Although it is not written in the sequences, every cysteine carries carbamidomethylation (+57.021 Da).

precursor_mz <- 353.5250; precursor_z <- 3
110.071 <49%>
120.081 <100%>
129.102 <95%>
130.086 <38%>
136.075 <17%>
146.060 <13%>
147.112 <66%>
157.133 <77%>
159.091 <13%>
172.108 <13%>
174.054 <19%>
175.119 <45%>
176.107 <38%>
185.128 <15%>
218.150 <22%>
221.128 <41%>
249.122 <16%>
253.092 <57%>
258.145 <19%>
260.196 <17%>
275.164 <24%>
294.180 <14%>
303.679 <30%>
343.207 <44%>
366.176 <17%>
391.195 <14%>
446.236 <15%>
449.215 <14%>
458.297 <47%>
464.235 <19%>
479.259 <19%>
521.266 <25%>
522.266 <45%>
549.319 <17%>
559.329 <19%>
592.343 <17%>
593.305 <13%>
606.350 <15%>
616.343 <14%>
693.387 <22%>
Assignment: IDHTIAW[Trp->Kynurenin]AK
Conf.: 90%
PTMs: oxidation to kynurenine on W7
Formula: C48H75N13O14
Theoretical neutral mass: 1057.5556 Da
Matched intensity: 35%
Backbone bonds with an ion: 5 of 8
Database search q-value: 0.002
Source protein: Ubiquitin-activating enzyme E1 1 (UBA1, A0A1D8PKJ3)
Observed mass: 1057.553 Da
Order not shown by the fragments: I1-H3, A6-W7
Interpreted peaks:
110.071,imm H
129.102,y1-H2O
130.086,y1-NH3
147.112,y1
159.091,imm W
218.150,y2
366.176,b3
391.195,y3-NH3
446.236,IAW[Trp->Kynurenin]A internal
449.215,b4-H2O
464.235,y8-H2O++
479.259,y4
592.343,y5
693.387,y6

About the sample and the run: Digestion enzyme: trypsin. Peptide fragmentation: HCD.